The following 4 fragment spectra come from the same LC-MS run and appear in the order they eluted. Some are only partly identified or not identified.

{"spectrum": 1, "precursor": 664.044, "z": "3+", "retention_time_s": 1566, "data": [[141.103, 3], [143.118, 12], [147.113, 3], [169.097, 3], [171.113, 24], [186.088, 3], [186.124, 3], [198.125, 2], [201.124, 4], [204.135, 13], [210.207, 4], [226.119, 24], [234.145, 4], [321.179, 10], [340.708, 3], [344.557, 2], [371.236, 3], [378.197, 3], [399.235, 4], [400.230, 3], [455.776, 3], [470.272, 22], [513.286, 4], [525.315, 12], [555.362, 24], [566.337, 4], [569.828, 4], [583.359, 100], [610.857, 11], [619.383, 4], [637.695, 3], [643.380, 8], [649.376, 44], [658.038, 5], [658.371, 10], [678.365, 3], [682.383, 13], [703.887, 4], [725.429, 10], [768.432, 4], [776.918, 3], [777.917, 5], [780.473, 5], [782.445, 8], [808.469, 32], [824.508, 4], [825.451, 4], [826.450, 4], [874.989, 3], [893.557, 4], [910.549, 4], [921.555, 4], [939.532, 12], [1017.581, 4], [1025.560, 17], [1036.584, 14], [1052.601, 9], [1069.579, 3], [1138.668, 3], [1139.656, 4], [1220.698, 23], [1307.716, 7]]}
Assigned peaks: 147.113 is y1 +K; 399.235 is b9++; 910.549 is b10 +I; 455.776 is b10++; 1025.560 is b11 +D; 513.286 is b11++; 1138.668 is b12 +I; 569.828 is b12++; 658.038 is precursor-NH3+++; 658.371 is precursor-NH3+++ 13C
Top hit: AAGASRIIGIDINSEKFVK picked at isotope +1 (confidence 40%)
Precursor neutral mass: 1989.110 Da (M+1 peak)

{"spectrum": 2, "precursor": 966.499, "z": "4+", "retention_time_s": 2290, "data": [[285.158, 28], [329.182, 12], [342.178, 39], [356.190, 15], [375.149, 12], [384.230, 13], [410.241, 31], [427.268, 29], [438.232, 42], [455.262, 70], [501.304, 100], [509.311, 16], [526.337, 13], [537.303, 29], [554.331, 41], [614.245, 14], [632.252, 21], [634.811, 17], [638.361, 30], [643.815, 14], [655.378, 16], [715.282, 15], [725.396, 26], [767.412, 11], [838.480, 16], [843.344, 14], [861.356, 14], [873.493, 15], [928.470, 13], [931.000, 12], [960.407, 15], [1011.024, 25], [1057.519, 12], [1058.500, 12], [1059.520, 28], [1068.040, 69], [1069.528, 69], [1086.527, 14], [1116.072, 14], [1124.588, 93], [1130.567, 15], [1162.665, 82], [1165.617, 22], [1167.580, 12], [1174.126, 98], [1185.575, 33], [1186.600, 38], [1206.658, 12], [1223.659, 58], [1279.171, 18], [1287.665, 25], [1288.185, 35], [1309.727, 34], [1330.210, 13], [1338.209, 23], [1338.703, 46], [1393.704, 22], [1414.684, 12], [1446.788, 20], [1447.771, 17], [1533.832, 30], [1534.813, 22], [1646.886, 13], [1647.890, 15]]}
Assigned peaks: 501.304 is y4; 638.361 is y5 +H; 725.396 is y6 +S; 838.480 is y7 +L; 1162.665 is y10 +PNL; 1309.727 is y11 +F; 1446.788 is y12 +H; 1533.832 is y13 +S; 767.412 is y13++; 1646.886 is y14 +L; 873.493 is y15++ +V; 931.000 is y16++ +D; 1011.024 is y17++ +C[Carbamidomethyl]; 1068.040 is y18++ +N; 1124.588 is y19++ +L; 1174.126 is y20++ +V; 1223.659 is y21++ +V; 1287.665 is y22++ +Q; 1338.209 is y23++ +T; 342.178 is b4; 455.262 is b5 +I; 554.331 is b6 +V; 655.378 is b7 +T; 928.470 is b10 +GTD; 1057.519 is b11 +E; 1185.575 is b12 +Q; 1414.684 is b14 +TQ; 1059.520 is y18-NH3++; 1116.072 is y19-NH3++; 1165.617 is y20-NH3++; 1279.171 is y22-NH3++; 1393.704 is y24-NH3++; 438.232 is b5-NH3; 537.303 is b6-NH3; 1167.580 is b12-H2O; 427.268 is a5; 526.337 is a6; 285.158 is internal-GNI; 329.182 is internal-TQV; 375.149 is internal-TGTD; 1338.703 is y23++ 13C; 1647.890 is y14 13C
Top hit: AVGNIVTGTDEQTQVVLNC[Carbamidomethyl]DVLSHFPNLLSHPKEK picked at isotope +3 (confidence 99%)
Chemical formula: C168H271N47O55S; Calculated mass: 3858.9574 Da; Intensity explained: 75%; Bond coverage: 24 of 34; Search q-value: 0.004; Precursor neutral mass: 3861.967 Da (M+3 peak)

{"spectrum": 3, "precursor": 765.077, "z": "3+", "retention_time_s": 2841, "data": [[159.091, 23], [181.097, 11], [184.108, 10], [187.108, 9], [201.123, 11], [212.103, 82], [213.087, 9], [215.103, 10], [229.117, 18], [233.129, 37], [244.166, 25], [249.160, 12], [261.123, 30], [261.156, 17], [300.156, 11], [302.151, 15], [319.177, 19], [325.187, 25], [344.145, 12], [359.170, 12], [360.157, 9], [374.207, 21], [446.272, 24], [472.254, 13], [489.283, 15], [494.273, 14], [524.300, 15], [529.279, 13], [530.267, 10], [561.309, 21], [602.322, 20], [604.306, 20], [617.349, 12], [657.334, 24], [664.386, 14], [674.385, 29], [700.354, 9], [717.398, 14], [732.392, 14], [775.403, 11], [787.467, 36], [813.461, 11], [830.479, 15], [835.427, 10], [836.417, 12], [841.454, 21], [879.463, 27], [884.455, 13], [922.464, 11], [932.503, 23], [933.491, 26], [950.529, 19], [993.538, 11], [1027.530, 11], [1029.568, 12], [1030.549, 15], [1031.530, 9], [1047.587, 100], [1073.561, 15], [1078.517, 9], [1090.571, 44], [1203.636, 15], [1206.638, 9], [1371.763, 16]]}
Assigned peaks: 261.156 is y2 +NK; 446.272 is y4 +GK; 561.309 is y5 +D; 674.385 is y6 +L; 787.467 is y7 +L; 950.529 is y8 +Y; 1047.587 is y9 +P; 524.300 is y9++; 1371.763 is y12 +PNL; 319.177 is b2 +FK[Carbamyl]; 775.403 is b6; 922.464 is b7 +F; 1029.568 is y9-H2O; 1030.549 is y9-NH3; 302.151 is b2-NH3; 529.279 is b4-H2O; 530.267 is b4-NH3; 325.187 is internal-PNL; 344.145 is internal-DLD; 359.170 is internal-FPN; 360.157 is internal-DFP; 374.207 is internal-LPY; 472.254 is internal-FPNL; 602.322 is internal-PYLLD
Top hit: FK[Carbamyl]LDLDFPNLPYLLDGKNK (confidence 45%); alternatively [Carbamyl]-FKLDLDFPNLPYLLDGKNK (confidence 45%)
Precursor neutral mass: 2292.209 Da

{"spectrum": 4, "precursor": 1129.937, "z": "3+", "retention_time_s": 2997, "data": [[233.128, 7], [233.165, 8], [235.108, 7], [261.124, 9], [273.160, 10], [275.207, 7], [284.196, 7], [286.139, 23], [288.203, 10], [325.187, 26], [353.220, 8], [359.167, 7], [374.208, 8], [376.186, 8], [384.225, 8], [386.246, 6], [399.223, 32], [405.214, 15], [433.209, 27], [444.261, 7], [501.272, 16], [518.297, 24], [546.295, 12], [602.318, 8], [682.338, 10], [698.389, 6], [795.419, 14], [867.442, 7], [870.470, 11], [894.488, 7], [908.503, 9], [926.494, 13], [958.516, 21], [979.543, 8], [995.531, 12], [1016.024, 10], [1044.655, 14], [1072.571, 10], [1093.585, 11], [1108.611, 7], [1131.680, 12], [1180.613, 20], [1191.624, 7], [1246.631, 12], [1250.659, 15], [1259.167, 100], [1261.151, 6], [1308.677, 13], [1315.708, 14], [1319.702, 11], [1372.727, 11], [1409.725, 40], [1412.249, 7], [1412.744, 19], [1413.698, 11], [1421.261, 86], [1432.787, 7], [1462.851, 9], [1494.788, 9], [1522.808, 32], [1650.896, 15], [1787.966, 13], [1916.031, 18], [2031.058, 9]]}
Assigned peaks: 682.338 is y5; 795.419 is y6 +L; 908.503 is y7 +I; 979.543 is y8 +A; 1093.585 is y9 +N; 1180.613 is y10 +S; 1308.677 is y11 +Q; 1409.725 is y12 +T; 1522.808 is y13 +I; 1650.896 is y14 +K; 1787.966 is y15 +H; 894.488 is y15++; 1916.031 is y17 +GA; 958.516 is y17++; 2031.058 is y18 +D; 1016.024 is y18++; 1072.571 is y19++ +I; 1259.167 is y22++ +PYL; 1315.708 is y23++ +L; 1372.727 is y24++ +N; 1421.261 is y25++ +P; 1494.788 is y26++ +F; 284.196 is b3 +LGL; 399.223 is b4 +D; 546.295 is b5 +F; 870.470 is b8 +PNL; 1250.659 is y22-NH3++; 1412.249 is y25-H2O++; 1412.744 is y25-NH3++; 518.297 is a5; 233.128 is internal-PY-CO; 261.124 is internal-PY; 286.139 is internal-GLD; 325.187 is internal-PNL; 374.208 is internal-LPY; 376.186 is internal-LDF; 433.209 is internal-GLDF; 602.318 is internal-PYLID; 698.389 is internal-PNLPYL
Top hit: LGLDFPNLPYLIDGAHKITQSNAILC[Carbamidomethyl]YIAR picked at isotope +1 (confidence 99%)
Chemical formula: C155H244N40O43S; Calculated mass: 3385.7857 Da; Intensity explained: 75%; Bond coverage: 20 of 29; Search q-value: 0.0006; Precursor neutral mass: 3386.789 Da (M+1 peak)

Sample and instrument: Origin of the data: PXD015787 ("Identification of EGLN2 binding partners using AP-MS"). The sample was taken from Homo sapiens. Sample conditions: material: cell lysate GST pull-down; extract: GST affinity purification, tryptic peptides. Proteins were proteolysed with trypsin. Instrument: Q Exactive; fragmentation: HCD.